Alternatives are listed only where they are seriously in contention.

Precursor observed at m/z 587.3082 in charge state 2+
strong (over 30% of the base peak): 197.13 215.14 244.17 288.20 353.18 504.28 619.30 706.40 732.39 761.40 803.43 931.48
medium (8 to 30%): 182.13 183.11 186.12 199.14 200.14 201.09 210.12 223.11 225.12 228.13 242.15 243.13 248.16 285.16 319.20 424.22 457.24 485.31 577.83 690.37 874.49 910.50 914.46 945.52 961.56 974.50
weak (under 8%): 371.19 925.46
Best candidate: ELQALDSEIR (0.99)
Chemical formula: C49H84N14O19
Monoisotopic mass: 1172.6037 Da
Precursor error: -1.6 ppm
Backbone bonds with an ion: 6 of 9
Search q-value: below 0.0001
Protein: Adhesion protein, putative (CT2106, Q8KAQ0)
Order not shown by the fragments: E1-L2, S7-E8, I9-R10
Peak assignments: 288.20 (y2), 504.28 (y4), 619.30 (y5), 732.39 (y6), 803.43 (y7), 931.48 (y8), 243.13 (b2), 371.19 (b3), 914.46 (y8-NH3), 457.24 (y8-H2O 2+), 225.12 (b2-H2O), 353.18 (b3-H2O), 424.22 (b4-H2O), 215.14 (a2), 242.15 (int(LQ))
Looks chimeric with: QVALAEEIATK/2 at m/z 586.83, with 228.13 (b2), 248.16 (y2), 319.20 (y3), 690.37 (y6), 761.40 (y7), 874.49 (y8), 945.52 (y9)

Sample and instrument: The biological source of the sample is Chlorobaculum tepidum TLS. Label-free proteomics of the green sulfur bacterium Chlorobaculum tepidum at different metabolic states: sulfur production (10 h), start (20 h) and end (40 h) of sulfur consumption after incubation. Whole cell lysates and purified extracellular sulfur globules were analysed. Conditions of this sample: material: whole cell lysate; time: 20 hours post incubation. Protein cleavage by trypsin. MS/MS fragmentation: HCD.